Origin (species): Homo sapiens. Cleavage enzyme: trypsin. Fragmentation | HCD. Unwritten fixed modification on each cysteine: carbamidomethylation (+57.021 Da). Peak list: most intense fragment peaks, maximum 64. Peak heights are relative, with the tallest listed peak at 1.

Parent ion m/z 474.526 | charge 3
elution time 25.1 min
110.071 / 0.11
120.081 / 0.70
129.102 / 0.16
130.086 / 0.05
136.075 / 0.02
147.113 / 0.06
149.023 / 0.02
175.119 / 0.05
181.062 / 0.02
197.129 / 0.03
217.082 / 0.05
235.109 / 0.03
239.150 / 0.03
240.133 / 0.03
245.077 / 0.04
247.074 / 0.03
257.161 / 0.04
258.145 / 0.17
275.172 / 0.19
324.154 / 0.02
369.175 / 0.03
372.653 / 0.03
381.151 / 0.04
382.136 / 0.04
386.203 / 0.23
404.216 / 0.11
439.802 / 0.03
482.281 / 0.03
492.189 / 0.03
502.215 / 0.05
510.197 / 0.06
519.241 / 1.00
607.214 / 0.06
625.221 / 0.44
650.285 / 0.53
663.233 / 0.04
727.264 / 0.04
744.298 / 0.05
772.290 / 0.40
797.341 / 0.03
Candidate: DEHQDFMDEQK (very strong, 99%)
Backbone bonds with an ion: 9 of 10
Protein match: Small ribosomal subunit protein mS33 (MRPS33, Q9Y291)
Residues: 73-83
Organism: Homo sapiens
Stretches of unproven order: D1-E2
Fragment annotation: 147.113 is y1+, 275.172 is y2+, 404.216 is y3+, 519.241 is y4+, 650.285 is y5+, 245.077 is b2+, 382.136 is b3+, 510.197 is b4+, 625.221 is b5+, 772.290 is b6+, 129.102 is y1-H2O+, 130.086 is y1-NH3+, 257.161 is y2-H2O+, 258.145 is y2-NH3+, 386.203 is y3-H2O+, 502.215 is y4-NH3+, 492.189 is b4-H2O+, 607.214 is b5-H2O+, 217.082 is a2+, 744.298 is a6+, 247.074 is MD internal, 381.151 is HQD internal, 110.071 is Imm-H, 120.081 is Imm-F